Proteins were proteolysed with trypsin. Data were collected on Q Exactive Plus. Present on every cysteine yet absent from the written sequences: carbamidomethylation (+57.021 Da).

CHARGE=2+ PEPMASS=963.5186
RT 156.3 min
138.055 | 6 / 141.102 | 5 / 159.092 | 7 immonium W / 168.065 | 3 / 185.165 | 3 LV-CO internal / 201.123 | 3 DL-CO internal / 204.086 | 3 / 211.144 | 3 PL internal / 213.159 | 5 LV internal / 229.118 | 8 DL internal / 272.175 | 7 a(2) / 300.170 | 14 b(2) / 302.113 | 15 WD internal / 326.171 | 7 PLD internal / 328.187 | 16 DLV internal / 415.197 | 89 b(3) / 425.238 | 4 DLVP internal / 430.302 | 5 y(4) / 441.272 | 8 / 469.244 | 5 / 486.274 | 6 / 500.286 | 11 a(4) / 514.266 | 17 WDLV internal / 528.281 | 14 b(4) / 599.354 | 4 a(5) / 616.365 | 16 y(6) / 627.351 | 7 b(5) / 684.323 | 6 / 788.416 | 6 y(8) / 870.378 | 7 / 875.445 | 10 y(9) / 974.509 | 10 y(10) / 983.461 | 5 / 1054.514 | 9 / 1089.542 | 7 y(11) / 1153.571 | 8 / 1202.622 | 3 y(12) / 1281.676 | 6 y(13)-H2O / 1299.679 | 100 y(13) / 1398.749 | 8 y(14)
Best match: IWDLVPLDVSGDGELAVK
P(correct): 0.99
Modifications: none
Formula: C88H140N20O28
Theoretical neutral mass: 1925.0146 Da
Precursor error: +4.2 ppm
Intensity explained: 85%
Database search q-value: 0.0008
Neutral mass: 1925.023 Da
Specificity: one end was not made by the enzyme